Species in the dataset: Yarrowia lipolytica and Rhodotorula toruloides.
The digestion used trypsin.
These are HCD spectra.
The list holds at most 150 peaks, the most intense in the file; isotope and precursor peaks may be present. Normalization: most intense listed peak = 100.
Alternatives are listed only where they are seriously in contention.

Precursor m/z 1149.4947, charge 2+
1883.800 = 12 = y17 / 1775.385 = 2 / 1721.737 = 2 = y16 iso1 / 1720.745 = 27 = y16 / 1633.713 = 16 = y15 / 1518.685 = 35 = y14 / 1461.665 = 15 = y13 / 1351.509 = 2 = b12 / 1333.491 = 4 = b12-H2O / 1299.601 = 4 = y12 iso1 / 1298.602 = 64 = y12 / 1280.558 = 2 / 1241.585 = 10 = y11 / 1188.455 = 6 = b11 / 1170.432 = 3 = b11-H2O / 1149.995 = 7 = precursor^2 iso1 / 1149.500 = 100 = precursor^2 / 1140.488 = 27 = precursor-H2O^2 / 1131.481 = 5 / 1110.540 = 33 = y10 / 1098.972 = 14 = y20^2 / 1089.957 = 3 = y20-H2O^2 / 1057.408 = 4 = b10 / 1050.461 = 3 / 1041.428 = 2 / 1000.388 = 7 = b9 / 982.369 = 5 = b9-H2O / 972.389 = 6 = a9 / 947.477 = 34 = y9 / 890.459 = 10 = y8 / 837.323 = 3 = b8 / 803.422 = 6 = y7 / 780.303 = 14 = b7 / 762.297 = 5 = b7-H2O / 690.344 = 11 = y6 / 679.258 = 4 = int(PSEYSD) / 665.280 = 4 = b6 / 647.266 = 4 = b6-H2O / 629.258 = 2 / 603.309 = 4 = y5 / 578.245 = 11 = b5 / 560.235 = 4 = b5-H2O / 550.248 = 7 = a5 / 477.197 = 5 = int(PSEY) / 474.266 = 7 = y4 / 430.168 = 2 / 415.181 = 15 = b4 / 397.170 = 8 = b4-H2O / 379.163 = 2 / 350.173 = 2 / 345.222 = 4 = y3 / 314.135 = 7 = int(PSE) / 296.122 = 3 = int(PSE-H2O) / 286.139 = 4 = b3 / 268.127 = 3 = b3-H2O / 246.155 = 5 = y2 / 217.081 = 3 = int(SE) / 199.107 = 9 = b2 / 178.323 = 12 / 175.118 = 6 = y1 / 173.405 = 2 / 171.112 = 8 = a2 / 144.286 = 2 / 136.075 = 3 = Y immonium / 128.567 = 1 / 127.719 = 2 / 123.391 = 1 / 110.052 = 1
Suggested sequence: TPSEYSDGYGMYGSLSEEVAR [very high]
Explained intensity: 93%; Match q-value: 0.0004; Residues the ladder does not order: none